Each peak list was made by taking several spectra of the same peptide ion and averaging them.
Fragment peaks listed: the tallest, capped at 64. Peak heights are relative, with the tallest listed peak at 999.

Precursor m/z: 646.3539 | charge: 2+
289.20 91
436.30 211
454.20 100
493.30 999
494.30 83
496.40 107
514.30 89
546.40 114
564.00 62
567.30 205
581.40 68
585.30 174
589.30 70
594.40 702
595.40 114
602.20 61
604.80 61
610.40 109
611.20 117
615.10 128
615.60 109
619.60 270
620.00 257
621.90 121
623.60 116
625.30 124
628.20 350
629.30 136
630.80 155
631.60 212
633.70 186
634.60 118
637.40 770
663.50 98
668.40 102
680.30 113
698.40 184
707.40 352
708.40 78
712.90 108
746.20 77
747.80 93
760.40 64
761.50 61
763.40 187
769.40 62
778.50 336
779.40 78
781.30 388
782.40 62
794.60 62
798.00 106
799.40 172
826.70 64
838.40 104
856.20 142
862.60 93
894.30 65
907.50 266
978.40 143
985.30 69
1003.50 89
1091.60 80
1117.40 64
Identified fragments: y2 at 289.20, y3 at 436.30, y4 at 493.30, y4 iso1 at 494.30, b5-H2O at 496.40, b5 at 514.30, y10++ at 546.40, b6-H2O at 567.30, b6 at 585.30, y5 at 594.40, y5 iso1 at 595.40, prec-H2O++ at 637.40, b7-H2O at 680.30, b7 at 698.40, y6 at 707.40, y6 iso1 at 708.40, y7-H2O at 760.40, y7 at 778.50, y7 iso1 at 779.40, b8 at 799.40, b9-H2O at 838.40, y8 at 907.50, y9 at 978.40, b10 at 1003.50, y10 at 1091.60
Leading candidate: ISLAEALTGFNR 0.99
Calculated monoisotopic mass: 1290.6932 Da; Backbone bonds with an ion: 9 of 11; Source protein: DnaJ protein homolog xdj1 (xdj1, O94657)

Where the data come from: Species sampled: Schizosaccharomyces pombe. Fragment ions were generated by CID. Fragment masses are of low resolution, good to about 0.5 m/z.